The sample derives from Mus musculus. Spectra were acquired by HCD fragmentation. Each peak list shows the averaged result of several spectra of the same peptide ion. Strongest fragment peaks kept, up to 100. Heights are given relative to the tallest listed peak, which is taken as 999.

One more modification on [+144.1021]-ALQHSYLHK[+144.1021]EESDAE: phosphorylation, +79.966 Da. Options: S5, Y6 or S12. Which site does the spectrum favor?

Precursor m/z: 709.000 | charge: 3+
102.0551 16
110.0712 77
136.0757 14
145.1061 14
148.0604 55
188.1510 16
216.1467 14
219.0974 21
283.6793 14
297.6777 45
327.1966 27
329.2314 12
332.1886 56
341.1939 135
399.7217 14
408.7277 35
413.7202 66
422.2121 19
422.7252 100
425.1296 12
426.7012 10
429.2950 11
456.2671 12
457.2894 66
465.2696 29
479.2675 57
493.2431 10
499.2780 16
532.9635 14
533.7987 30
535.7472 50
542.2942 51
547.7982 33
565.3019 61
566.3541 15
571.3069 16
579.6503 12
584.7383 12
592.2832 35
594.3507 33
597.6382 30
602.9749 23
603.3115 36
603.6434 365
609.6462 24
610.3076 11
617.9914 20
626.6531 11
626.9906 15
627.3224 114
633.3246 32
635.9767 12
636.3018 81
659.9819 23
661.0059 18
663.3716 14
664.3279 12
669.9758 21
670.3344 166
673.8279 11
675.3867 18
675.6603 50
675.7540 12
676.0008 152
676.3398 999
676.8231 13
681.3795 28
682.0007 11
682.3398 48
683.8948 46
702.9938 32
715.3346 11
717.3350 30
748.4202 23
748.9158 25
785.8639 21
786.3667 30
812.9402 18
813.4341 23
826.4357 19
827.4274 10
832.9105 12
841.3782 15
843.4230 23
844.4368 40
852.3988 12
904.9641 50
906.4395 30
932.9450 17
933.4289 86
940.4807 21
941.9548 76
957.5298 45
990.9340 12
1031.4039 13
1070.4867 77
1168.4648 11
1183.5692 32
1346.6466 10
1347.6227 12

The observation of b6++ at 422.7252, b7++ at 479.2675 and b9++ at 683.8948 is consistent with S12 and inconsistent with Y6. Evidence: b5++ at 341.1939, b6++ at 422.7252 and b7++ at 479.2675. Fits S12. Does not fit S5. The modification sits at S12, so the peptide is [+144.1021]-ALQHSYLHK[+144.1021]EES[+79.9663]DAE.

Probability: 99%
Annotated peaks: 676.3398 p-H3PO4+++; 341.1939 b5++; 422.7252 b6++; 933.4289 y7-H3PO4+; 1070.4867 y8-H3PO4+; 110.0712 imm(H); 413.7202 b6-H2O++; 457.2894 b3+; 479.2675 b7++; 332.1886 b5-H2O++; 148.0604 y1+; 535.7472 y8-H3PO4++; 904.9641 b13-H3PO4++; 683.8948 b9++; 957.5298 b7+; 297.6777 b4++; 844.4368 b6+; 592.2832 y9-H3PO4++; 594.3507 b4+; 547.7982 b8++; 1183.5692 y9-H3PO4+; 702.9938 p-H2O+++; 906.4395 y14-H3PO4++; 786.3667 y12-H3PO4++ M+1; 717.3350 y11-H3PO4++; 681.3795 b5+; 748.9158 b10++ M+1; 748.4202 b10++; 813.4341 b11++ M+1; 219.0974 y2+; 785.8639 y12-H3PO4++; 826.4357 b6-H2O+; 675.3867 b9-NH3++; 812.9402 b11++; 188.1510 a1+; 102.0551 imm(E); 566.3541 a4+; 663.3716 b5-H2O+; 216.1467 b1+; 145.1061 tag ion; 136.0757 imm(Y); 1031.4039 y7+; 584.7383 y8++; 329.2314 b2+; 429.2950 a3+; 673.8279 y10-H3PO4++; 1168.4648 y8+; 1346.6466 y10-H3PO4+; 827.4274 b6-H2O+ M+1